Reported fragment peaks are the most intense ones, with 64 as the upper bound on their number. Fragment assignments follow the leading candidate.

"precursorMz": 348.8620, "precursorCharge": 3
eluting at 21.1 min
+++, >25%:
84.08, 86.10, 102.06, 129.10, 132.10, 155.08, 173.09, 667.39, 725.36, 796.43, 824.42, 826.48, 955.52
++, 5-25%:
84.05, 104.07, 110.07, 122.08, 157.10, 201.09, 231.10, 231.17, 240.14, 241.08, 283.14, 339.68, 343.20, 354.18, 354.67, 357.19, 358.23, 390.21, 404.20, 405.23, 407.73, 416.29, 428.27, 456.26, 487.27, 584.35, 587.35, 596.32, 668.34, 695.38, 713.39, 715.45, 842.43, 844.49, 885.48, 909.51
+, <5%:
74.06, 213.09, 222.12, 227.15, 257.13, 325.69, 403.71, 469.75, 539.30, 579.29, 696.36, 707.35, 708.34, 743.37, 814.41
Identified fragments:
- y1 +I, 132.10
- y2 +V, 231.17
- y4 +KG, 416.29
- y6 +GN, 587.35
- y7 +K, 715.45
- y7(2+), 358.23
- y8 +E, 844.49
- y9(2+) +E, 487.27
- b2 +AE, 201.09
- b8, 814.41
- y8-H2O, 826.48
- y9-H2O, 955.52
- a2, 173.09
- internal KGNK, 428.27
- immonium E-H2O, 84.05
- immonium K-NH3, 84.08
- immonium L/I, 86.10
- immonium E, 102.06
Potential peptides:
#1 AEEKGNKGVI (0.99)
Elemental formula: C44H77N13O16
Error: +2.9 ppm
Explained intensity: 46%
Precursor neutral mass: 1043.564 Da
Order taken from the database: G5-N6, K7-G8

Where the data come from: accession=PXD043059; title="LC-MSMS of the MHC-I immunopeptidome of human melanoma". The biological material was derived from Homo sapiens. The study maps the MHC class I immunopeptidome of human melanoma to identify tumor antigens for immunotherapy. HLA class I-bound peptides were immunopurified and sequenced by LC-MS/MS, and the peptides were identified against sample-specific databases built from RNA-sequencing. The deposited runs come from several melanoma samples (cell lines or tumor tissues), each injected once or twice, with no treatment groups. The sample: extract: MHC class I immunoprecipitated peptides. Undigested sample; no protease applied. The experiment used orbitrap as its mass spectrometer.